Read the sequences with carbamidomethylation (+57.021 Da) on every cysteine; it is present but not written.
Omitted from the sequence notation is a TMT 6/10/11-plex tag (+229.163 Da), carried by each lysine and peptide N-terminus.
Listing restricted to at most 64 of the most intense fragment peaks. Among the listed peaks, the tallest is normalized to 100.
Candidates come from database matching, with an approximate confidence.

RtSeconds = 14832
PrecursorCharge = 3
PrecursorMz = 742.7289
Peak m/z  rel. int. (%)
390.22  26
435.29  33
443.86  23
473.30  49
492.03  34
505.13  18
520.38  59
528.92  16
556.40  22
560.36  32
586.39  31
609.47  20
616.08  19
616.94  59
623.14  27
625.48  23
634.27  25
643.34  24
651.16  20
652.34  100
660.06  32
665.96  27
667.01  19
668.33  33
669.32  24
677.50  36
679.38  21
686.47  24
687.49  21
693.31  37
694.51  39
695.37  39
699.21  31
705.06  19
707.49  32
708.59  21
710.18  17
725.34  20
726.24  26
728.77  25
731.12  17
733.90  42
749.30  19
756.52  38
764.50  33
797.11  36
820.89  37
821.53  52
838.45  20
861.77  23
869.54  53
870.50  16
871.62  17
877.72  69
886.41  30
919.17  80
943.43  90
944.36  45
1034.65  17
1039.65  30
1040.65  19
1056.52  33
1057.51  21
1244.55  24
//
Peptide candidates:
  NIVSLLLGMLGHDEDNTR 0.99
Molecular formula: C92[13C]4H161N26[15N]O31S | Monoisotopic mass: 2225.1677 Da | Mass error: -1.3 ppm | Backbone bonds with an ion: 13 of 17 | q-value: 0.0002
Marked peaks:
- 390.22: y3
- 443.86: y7^2
- 505.13: y4
- 528.92: y9^2 or y14^3
- 556.40: b3
- 623.14: y11^2
- 625.48: b4-H2O
- 634.27: y5
- 643.34: b4
- 679.38: y12^2
- 749.30: y6
- 756.52: b5
- 797.11: b13^2
- 861.77: b14^2
- 869.54: b6
- 870.50: b6 iso1
- 886.41: y7
- 919.17: b15^2
- 943.43: y8
- 944.36: y8 iso1
- 1039.65: b8
- 1040.65: b8 iso1
- 1056.52: y9
- 1057.51: y9 iso1
- 1244.55: y11

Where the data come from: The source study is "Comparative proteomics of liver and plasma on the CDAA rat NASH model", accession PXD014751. Sample origin: Rattus norvegicus. Digestion enzyme: trypsin. The measurements used Orbitrap Fusion Lumos as the mass spectrometer and CID for fragmentation. Fragment m/z values are accurate only to about 0.5.